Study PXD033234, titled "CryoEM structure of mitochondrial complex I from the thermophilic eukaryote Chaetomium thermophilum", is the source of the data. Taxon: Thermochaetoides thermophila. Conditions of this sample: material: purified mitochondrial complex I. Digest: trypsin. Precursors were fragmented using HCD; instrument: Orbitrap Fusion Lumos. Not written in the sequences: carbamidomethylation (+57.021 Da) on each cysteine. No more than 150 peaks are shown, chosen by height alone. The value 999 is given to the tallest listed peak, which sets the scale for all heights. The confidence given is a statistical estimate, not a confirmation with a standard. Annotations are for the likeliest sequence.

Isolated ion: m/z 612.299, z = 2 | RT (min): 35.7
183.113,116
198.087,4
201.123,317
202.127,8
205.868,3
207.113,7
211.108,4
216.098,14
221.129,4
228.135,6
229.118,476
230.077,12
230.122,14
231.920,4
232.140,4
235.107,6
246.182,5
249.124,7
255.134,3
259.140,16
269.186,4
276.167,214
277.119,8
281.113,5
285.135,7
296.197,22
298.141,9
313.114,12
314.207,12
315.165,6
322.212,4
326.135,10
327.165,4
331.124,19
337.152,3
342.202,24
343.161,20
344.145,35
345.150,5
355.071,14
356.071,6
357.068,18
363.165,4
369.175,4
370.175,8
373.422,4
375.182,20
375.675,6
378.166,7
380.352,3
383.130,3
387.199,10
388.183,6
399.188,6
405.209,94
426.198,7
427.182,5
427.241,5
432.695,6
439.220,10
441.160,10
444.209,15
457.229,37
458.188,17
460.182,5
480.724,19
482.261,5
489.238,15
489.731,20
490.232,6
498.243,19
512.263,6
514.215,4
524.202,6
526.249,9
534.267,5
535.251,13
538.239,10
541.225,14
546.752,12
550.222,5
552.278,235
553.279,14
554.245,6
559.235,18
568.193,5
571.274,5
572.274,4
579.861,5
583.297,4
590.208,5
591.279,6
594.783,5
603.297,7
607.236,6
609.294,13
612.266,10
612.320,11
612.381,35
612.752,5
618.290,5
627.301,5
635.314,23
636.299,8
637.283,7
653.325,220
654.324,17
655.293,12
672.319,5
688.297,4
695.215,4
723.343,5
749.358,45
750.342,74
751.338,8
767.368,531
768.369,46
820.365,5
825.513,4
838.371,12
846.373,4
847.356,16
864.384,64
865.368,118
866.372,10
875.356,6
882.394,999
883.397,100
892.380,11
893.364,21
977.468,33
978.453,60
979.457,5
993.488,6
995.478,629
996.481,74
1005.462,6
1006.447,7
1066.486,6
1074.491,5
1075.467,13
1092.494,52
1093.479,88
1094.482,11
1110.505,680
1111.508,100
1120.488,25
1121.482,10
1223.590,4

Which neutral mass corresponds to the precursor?
1222.583 Da, from (m/z − 1.00728) × 2.

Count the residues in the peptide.
10 amino acid residues.

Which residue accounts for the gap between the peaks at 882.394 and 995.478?
The step is 113.084; leucine or isoleucine (L/I) has residue mass 113.084 and matches it.

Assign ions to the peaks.
y2 +TR (276.17); y3 +E (405.21); y4 +F (552.28); y5 +T (653.33); y5++ (327.17); y6 +N (767.37); y7 +D (882.39); y8 +I (995.48); y8++ (498.24); y9 +D (1110.51); b2 +ID (229.12); b3 +I (342.20); b4 +D (457.23); b5 +N (571.27); b6 +T (672.32); y2-NH3 (259.14); y3-H2O (387.20); y3-NH3 (388.18); y4-H2O (534.27); y4-NH3 (535.25); y5-H2O (635.31); y5-NH3 (636.30); y6-H2O (749.36); y6-NH3 (750.34); y6-H2O++ (375.18); y6-NH3++ (375.68); y7-H2O (864.38); y7-NH3 (865.37); y7-H2O++ (432.70); y8-H2O (977.47); y8-NH3 (978.45); y8-H2O++ (489.24); y8-NH3++ (489.73); y9-H2O (1092.49); y9-NH3 (1093.48); y9-H2O++ (546.75); b2-H2O (211.11); b4-H2O (439.22); b5-NH3 (554.25); b6-NH3 (655.29); a2 (201.12); a3 (314.21); p-H2O++ (603.30); p (1223.59); NT-H2O internal (198.09); NT internal (216.10); TF-CO internal (221.13); DN internal (230.08); TF internal (249.12); FE internal (277.12); DNT-H2O internal (313.11); DNT internal (331.12); IDN internal (343.16); DID internal (344.15); NTF internal (363.17); TFE internal (378.17); IDNT internal (444.21); DIDN internal (458.19); a2 iso1 (202.13); b2 iso1 (230.12); DID internal iso1 (345.15); y8-NH3++ iso1 (490.23); y4 iso1 (553.28); y5 iso1 (654.32); y6-NH3 iso1 (751.34); y6 iso1 (768.37); y7-NH3 iso1 (866.37); y7 iso1 (883.40); y8-NH3 iso1 (979.46); y8 iso1 (996.48); y9-NH3 iso1 (1094.48); y9 iso1 (1111.51)

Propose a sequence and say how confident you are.
  IDIDNTFETR	99%

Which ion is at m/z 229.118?
It is b2 at m/z 229.118: the first 2 residues (ID), charge 1+.